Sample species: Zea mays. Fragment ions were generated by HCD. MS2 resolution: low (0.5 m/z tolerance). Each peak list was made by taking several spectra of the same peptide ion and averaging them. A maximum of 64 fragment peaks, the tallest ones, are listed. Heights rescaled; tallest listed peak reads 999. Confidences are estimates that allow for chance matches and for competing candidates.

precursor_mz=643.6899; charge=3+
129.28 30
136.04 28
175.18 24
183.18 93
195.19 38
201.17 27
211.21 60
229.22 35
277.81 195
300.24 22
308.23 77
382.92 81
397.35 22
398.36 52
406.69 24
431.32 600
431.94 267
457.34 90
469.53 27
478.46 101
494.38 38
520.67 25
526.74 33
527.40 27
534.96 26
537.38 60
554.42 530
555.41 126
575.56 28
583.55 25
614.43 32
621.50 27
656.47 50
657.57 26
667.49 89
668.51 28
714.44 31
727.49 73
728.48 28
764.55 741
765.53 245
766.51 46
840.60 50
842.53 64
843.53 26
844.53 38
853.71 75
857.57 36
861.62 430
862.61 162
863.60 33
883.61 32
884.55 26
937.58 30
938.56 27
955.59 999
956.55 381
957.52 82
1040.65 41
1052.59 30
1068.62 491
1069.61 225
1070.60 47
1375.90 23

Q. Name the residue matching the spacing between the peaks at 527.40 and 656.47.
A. The gap is 129.07, which matches glutamate (E), residue mass 129.04.

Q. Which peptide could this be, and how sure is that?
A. {"IQREEALDLPPLPPQGR": 0.99}

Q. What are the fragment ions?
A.
y_1	175.18
y_4^2+	229.22
y_5^2+	277.81
y_7^2+	382.92
b_3	398.36
y_8^2+	431.32
y_4	457.34
b_8^2+	478.46
b_4	527.40
b_9^2+	534.96
y_5-NH3	537.38
y_5	554.42
y_5 13C	555.41
b_10^2+	583.55
b_5	656.47
b_5 13C	657.57
y_6	667.49
y_6 13C	668.51
b_6	727.49
b_6 13C	728.48
y_7	764.55
y_7 13C	765.53
y_8	861.62
y_8 13C	862.61
b_8-H2O	937.58
b_8	955.59
b_8 13C	956.55
b_9	1068.62
b_9 13C	1069.61
b_12	1375.90

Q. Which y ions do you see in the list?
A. y1, y4, y5, y6, y7 and y8.

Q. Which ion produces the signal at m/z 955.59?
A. Peak m/z 955.59 -> b_8: the first 8 residues (IQREEALD), charge 1+.

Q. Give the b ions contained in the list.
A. b3, b4, b5, b6, b8, b9, b10 and b12.